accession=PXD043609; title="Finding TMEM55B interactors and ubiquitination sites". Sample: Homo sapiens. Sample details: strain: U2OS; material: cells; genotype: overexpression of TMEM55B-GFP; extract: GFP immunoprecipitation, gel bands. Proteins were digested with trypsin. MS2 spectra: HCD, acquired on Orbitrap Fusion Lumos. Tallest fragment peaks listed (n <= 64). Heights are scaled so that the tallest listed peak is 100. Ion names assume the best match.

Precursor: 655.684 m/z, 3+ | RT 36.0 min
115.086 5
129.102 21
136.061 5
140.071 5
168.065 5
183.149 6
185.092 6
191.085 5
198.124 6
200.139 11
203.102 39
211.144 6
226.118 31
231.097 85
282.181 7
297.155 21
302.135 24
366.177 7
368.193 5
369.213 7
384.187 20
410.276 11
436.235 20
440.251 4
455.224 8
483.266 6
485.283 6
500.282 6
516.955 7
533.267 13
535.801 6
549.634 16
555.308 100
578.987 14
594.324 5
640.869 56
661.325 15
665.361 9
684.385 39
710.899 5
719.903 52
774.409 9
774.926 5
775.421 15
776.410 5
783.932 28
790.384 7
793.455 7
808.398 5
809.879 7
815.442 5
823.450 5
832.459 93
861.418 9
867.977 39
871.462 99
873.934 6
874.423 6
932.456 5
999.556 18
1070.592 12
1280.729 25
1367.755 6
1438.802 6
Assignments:
mz,ion
533.267,y5
661.325,y6
774.409,y7
871.462,y8
436.235,y8^2
999.556,y9
500.282,y9^2
1070.592,y10
535.801,y10^2
1280.729,y12
640.869,y12^2
1367.755,y13
684.385,y13^2
1438.802,y14
719.903,y14^2
783.932,y15^2
832.459,y16^2
555.308,y16^3
867.977,y17^2
578.987,y17^3
231.097,b2
302.135,b3
710.899,y14-H2O^2
774.926,y15-H2O^2
775.421,y15-NH3^2
823.450,y16-H2O^2
203.102,a2
183.149,int(PL-CO)
185.092,int(SP)
198.124,int(PQ-CO)
200.139,int(AK)
211.144,int(PL)
226.118,int(PQ)
282.181,int(PLA)
297.155,int(APQ)
368.193,int(APQA)
369.213,int(ASPL)
384.187,int(PQAS)
410.276,int(PLAK)
594.324,int(PQASPL)
Best match: TEAPQASPLAKPLQSSSPR
Estimated confidence: 0.99
Molecular formula: C84H141N25O29
Calculated mass: 1964.0327 Da
Share of listed intensity explained: 85%
Bonds covered: 12 of 18
Protein's organism: Homo sapiens
Stretches of unproven order: T1-E2, P8-L9, S15-R19